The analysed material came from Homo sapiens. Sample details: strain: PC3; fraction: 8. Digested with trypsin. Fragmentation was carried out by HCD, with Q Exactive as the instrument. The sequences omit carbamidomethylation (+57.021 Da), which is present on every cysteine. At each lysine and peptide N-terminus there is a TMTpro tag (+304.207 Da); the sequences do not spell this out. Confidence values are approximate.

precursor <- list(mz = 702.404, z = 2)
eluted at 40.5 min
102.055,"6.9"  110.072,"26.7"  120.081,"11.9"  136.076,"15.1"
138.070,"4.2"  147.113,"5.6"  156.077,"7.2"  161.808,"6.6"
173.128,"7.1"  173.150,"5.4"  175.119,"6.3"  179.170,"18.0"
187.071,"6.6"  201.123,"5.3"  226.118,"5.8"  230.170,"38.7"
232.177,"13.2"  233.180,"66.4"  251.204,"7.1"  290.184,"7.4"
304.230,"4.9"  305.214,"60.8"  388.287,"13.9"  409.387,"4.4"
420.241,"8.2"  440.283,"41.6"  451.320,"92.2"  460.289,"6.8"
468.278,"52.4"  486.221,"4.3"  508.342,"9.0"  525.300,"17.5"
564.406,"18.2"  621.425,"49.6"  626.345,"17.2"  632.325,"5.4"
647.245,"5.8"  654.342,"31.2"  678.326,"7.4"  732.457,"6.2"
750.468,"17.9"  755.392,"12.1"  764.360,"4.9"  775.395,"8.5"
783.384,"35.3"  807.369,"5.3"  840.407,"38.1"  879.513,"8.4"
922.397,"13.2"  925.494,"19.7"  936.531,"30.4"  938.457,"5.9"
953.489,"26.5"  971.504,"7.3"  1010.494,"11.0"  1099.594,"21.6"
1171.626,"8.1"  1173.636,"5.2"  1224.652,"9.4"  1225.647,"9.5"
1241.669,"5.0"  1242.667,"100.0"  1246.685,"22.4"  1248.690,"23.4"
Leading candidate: YGEEGLK
Confidence: very high
Could also be: nothing close
Elemental formula: C51[13C]14H104N10[15N]4O19
Theoretical neutral mass: 1402.7953 Da
Share of listed intensity explained: 51%
Bonds covered: 6 of 6
Peaks accounted for:
102.055	imm. E
136.076	imm. Y
187.071	internal GE
305.214	cleaved tag
440.283	a1
451.320	y1
468.278	b1
525.300	b2
564.406	y2
621.425	y3
626.345	a3
654.342	b3
732.457	y4-H2O
750.468	y4
755.392	a4
783.384	b4
840.407	b5
879.513	y5
925.494	a6
936.531	y6
953.489	b6